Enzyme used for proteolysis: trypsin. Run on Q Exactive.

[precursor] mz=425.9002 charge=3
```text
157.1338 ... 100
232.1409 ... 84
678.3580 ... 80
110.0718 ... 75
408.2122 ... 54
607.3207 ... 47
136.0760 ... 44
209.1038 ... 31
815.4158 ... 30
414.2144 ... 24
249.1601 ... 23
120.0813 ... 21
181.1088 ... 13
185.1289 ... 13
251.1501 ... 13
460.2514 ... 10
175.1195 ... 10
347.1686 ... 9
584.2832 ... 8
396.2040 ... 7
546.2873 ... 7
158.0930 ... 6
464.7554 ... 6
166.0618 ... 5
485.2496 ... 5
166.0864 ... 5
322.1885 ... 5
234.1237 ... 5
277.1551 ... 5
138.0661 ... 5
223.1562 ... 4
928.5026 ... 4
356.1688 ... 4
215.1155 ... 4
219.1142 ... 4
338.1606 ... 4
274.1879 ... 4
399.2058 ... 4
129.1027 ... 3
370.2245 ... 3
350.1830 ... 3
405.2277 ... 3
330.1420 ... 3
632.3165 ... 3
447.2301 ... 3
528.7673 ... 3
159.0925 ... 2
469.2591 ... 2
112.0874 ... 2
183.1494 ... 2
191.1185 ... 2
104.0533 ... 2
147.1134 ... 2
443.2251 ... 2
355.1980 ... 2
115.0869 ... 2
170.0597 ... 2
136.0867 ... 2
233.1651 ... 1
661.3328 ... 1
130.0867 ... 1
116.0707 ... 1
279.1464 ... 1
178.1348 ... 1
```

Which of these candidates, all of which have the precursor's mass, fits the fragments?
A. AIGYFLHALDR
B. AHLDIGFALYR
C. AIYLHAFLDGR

C: AIYLHAFLDGR. b and y ions matched to peaks: 3 for A, 5 for B and 12 for C.

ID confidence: very strong
Ion assignments: 110.0718 (immonium H) | 112.0874 (immonium R-NH3) | 120.0813 (immonium F) | 136.0760 (immonium Y) | 157.1338 (a2) | 158.0930 (y1-NH3) | 175.1195 (y1) | 181.1088 (internal HA-CO) | 185.1289 (b2) | 191.1185 (internal AF-CO) | 209.1038 (internal HA) | 215.1155 (y2-NH3) | 219.1142 (internal AF) | 223.1562 (internal LH-CO) | 232.1409 (y2) | 249.1601 (internal IY-CO) | 251.1501 (internal LH) | 277.1551 (internal IY) | 322.1885 (internal LHA) | 330.1420 (y3-NH3) | 347.1686 (y3) | 399.2058 (y7-H2O++) | 408.2122 (y7++) | 414.2144 (internal YLH) | 443.2251 (y4-NH3) | 460.2514 (y4) | 464.7554 (y8++) | 469.2591 (internal LHAF) | 485.2496 (internal YLHA) | 546.2873 (y9++) | 607.3207 (y5) | 661.3328 (y6-NH3) | 678.3580 (y6) | 815.4158 (y7) | 928.5026 (y8)